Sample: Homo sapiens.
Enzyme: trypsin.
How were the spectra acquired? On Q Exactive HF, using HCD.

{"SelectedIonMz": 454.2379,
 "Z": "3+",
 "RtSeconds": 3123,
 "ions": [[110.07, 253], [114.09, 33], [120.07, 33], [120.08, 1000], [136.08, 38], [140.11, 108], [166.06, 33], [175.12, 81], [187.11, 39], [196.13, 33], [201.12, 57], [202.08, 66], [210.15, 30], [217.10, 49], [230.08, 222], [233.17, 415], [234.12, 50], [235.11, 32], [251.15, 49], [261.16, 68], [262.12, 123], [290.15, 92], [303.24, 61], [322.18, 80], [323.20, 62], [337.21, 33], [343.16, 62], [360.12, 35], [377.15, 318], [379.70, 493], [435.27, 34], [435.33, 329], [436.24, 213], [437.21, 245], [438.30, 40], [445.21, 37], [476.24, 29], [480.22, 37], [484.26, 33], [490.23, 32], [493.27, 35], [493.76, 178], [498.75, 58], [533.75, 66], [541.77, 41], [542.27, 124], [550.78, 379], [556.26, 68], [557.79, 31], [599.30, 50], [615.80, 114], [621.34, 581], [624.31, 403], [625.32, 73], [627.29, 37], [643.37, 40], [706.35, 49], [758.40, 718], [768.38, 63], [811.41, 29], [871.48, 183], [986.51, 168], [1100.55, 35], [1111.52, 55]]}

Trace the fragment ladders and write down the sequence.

The neutral mass calculated from the precursor m/z 454.2379 and charge 3+ is 1359.692 Da.

y ions read from the C-terminal end; the starting point is water plus a proton (19.018):
y2 290.15: +271.13 = a gap consistent with D + R
y3 437.21: +147.06 = F
y ion 621.34: +184.13 = a gap consistent with A + L/I
y ion 758.40: +137.06 = H
y ion 871.48: +113.08 = L/I
y ion 986.51: +115.03 = D
y ion 1100.55: +114.04 = N
Intact peptide (MH+) less the final y ion: 260.15 = a gap consistent with F + L/I

b fragments, read from the N-terminus, starting with one proton (1.007):
b2 261.16: +260.15 = a gap consistent with F + L/I
b4 490.23: +229.07 = a gap consistent with D + N

The steps fix [260.15 Da]NDLH[184.13 Da]F[271.13 Da], where a mass stands for residues that they leave open. L = Leu or Ile.

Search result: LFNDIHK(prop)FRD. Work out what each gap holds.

260.15 = LF (calculated 260.152)
184.13 = K(prop) (calculated 184.121)
271.13 = RD (calculated 271.128)
The peptide's calculated mass is 1359.694 Da.

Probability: 90%
Fragment annotation: 110.07 (imm. H), 120.08 (imm. F), 202.08 (int. ND-CO), 230.08 (int. ND), 233.17 (a2), 234.12 (int. FN-CO), 251.15 (int. IH), 261.16 (b2), 262.12 (int. FN), 290.15 (y2), 322.18 (int. HK(prop)), 343.16 (int. NDI), 377.15 (int. FND), 379.70 (y5++), 435.27 (int. IHK(prop)), 436.24 (y6++), 437.21 (y3), 480.22 (int. NDIH), 490.23 (b4), 493.76 (y7++), 541.77 (y8-H2O++), 542.27 (y8-NH3++), 550.78 (y8++), 615.80 (y9-NH3++), 621.34 (y4), 624.31 (y9++), 758.40 (y5), 871.48 (y6), 986.51 (y7), 1100.55 (y8)